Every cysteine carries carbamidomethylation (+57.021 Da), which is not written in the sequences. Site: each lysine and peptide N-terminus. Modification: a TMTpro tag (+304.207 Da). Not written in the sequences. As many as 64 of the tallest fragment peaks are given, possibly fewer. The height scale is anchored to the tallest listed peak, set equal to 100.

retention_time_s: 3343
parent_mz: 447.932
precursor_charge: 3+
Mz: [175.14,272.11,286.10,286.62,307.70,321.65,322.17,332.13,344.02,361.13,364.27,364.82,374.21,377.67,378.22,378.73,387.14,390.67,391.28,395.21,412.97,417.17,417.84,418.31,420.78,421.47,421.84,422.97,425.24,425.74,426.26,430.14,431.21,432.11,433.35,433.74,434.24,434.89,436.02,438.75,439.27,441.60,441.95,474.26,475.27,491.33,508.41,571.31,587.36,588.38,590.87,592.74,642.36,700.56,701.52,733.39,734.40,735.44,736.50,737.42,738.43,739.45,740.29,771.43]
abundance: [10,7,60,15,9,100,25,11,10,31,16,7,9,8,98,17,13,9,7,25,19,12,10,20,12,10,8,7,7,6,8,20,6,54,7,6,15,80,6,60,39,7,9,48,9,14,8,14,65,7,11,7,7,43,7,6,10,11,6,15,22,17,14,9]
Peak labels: 175.14 = y1 +R, 361.13 = y3 +GE, 474.26 = y4 +I, 587.36 = y5 +L, 700.56 = y6 +L, 771.43 = y7 +A, 434.24 = b1 +E, 571.31 = b2 +H, 642.36 = b3 +A, 321.65 = b3(2+), 378.22 = b4(2+) +L, 434.89 = b5(2+) +L, 491.33 = b6(2+) +I, 737.42 = b4-H2O, 425.74 = b5-H2O(2+), 286.10 = b2(2+) or y2-H2O, 441.95 = prec-H2O(3+), 475.27 = y4+i, 588.38 = y5+i, 701.52 = y6+i
Candidates:
* EHALLIGER (99%)
PTMs: only the fixed ones | Elemental formula: C53[13C]7H101N15[15N]2O17 | Calculated monoisotopic mass: 1340.7737 Da | Backbone bonds with an ion: 7 of 8 | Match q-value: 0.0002 | Protein's organism: Streptomyces formicae

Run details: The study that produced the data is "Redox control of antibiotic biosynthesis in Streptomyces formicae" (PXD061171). Taxonomy: Streptomyces formicae. Conditions of this sample: material: whole-cell biomass; medium: SFM agar; time: 5 days growth. The digest was prepared with trypsin. The spectra come from Orbitrap Eclipse, and fragmentation was by CID. Low-resolution MS/MS; allow 0.5 m/z on fragment masses.